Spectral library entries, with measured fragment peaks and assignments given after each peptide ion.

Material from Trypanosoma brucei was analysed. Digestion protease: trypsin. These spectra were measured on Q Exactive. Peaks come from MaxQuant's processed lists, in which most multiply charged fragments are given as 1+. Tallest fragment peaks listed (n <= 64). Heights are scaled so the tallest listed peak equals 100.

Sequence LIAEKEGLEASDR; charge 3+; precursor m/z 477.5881
102.056 13 imm(E)
110.072 27
116.071 21
120.081 65
128.107 14
129.103 100
130.087 15
136.076 53
143.082 13
147.113 20
155.118 14
157.134 45
161.092 13
173.093 13
173.129 31
175.119 59 y1
183.113 16
185.129 15
185.165 17
187.145 10
189.087 14
199.181 89 a2
201.124 30
207.113 44
221.129 14
227.176 18 b2
235.108 34
240.135 24
249.124 11
258.146 14
272.172 17
289.162 26
345.226 15
377.177 14 y3
404.190 21
448.215 24 y4
458.226 16 internal AEKE
515.254 13
517.275 15
551.259 10
577.258 27 y5
604.306 34
605.309 51
606.261 38
611.303 12
621.293 56
666.279 9
690.347 11 y6
717.393 16
718.394 45
747.364 91 y7
753.335 78
770.443 11
805.387 52
854.383 22
858.395 11 y8-H2O
876.407 75 y8
904.452 31
1004.502 80 y9
1017.540 18
1133.542 10 y10
1186.568 11 y11-H2O
1204.583 58 y11
1317.671 10 y12
Probability correct: 0.99